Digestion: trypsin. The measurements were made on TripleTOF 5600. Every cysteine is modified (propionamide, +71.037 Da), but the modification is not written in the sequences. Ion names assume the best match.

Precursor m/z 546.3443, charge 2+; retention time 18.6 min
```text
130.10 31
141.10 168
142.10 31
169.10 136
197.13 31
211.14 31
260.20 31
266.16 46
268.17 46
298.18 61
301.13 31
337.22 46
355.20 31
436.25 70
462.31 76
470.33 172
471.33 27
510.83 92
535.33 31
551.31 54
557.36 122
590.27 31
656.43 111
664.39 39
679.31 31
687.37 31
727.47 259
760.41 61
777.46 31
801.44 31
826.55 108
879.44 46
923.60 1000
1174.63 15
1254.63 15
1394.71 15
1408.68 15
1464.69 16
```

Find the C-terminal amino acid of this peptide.
Lysine (K)

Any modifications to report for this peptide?
No modifications to list.

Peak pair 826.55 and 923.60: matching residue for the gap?
The step is 97.05; proline (P) has residue mass 97.05 and matches it.

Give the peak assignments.
141.10 → a2
169.10 → b2
197.13 → int(PV)
211.14 → int(PL)
268.17 → int(PVA)
355.20 → int(AVSP)
462.31 → y9 2+
470.33 → y4
510.83 → y10 2+
535.33 → b6
557.36 → y5
656.43 → y6
727.47 → y7
826.55 → y8
923.60 → y9

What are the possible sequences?
APPVAVSPLIK
Probability correct: 99%

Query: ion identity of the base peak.
m/z 923.60, ion y9, the last 9 residues (PVAVSPLIK), charge 1+.